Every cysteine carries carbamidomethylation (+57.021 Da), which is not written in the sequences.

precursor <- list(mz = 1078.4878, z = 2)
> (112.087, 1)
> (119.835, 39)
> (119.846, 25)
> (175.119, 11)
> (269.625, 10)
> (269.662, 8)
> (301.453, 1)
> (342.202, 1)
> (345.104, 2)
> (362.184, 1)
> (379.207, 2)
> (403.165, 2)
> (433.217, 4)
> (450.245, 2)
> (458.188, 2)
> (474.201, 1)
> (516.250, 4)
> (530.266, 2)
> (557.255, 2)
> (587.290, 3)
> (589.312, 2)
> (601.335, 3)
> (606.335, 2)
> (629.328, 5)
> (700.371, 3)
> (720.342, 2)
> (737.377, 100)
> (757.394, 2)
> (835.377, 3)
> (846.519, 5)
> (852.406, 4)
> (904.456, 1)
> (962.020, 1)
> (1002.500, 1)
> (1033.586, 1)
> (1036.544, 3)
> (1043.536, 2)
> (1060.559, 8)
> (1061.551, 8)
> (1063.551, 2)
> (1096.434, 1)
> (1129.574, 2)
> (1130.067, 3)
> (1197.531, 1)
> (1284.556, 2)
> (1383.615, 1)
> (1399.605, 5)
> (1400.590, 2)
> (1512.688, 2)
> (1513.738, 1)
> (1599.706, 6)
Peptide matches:
  DGGDLVSIN(+0.98)SADEEQYVTSR (confidence 0.90)
Chemical formula: C88H138N24O39
Precursor error: +2.7 ppm
Explained intensity: 11%
Bonds covered: 8 of 19
From protein: C-type mannose receptor 2 isoform X1 (LOC100537272, A0AC58IBQ2)
Residues: 198-217
Species: Danio rerio
Precursor neutral mass: 2154.961 Da
Order not fixed by the main ion series: D1-D4, A11-S19
Annotated peaks: 175.119: y1 | 1599.706: y14 | 1399.605: y12 | 458.188: b5 | 1512.688: y13 | 345.104: b4 | 557.255: b6 | 1284.556: y11 | 1197.531: y10 | 112.087: immonium R-NH3

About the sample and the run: The biological source of the sample is Danio rerio. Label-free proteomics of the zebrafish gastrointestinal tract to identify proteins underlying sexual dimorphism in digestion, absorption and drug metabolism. Sample details: material: gastrointestinal tract. enzyme=trypsin. Instrument = Q Exactive HF; fragmentation = HCD.